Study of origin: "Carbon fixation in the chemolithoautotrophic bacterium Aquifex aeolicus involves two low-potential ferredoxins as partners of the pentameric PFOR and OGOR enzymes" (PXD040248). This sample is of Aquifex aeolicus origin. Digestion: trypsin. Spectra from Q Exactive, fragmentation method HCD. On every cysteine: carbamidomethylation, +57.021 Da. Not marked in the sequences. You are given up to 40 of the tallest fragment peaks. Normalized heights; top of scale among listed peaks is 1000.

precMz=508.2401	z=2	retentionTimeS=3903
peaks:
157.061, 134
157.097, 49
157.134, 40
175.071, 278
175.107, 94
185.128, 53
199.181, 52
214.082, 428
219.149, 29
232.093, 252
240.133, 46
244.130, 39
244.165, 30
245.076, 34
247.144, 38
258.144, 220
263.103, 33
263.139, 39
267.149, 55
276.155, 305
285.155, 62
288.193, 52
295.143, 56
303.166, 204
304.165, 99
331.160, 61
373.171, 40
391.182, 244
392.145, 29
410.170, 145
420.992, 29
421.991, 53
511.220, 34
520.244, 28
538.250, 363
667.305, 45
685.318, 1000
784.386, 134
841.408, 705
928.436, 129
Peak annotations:
  157.061 b2-H2O
  157.097 int(GV)
  175.071 b2
  214.082 b3-H2O
  219.149 int(VF-CO)
  232.093 b3
  244.130 int(SGV)
  245.076 int(DE)
  247.144 int(VF)
  258.144 y2-H2O
  263.103 int(FD)
  267.149 int(FF-CO)
  276.155 y2
  295.143 int(FF)
  303.166 a4
  304.165 int(GVF)
  331.160 b4
  373.171 y3-H2O
  391.182 y3
  392.145 int(FDE)
  410.170 int(FFD)
  520.244 y4-H2O
  538.250 y4
  667.305 y5-H2O
  685.318 y5
  784.386 y6
  841.408 y7
  928.436 y8
Sequence: SSGVFFDEK, 0.99
PTMs: none | Elemental formula: C46H66N10O16 | Calculated mass: 1014.4658 Da | Backbone bonds with an ion: 7 of 8 | Protein: DNA-directed RNA polymerase subunit beta (rpoB, O67762) | Location: 180-188 | Observed mass: 1014.466 Da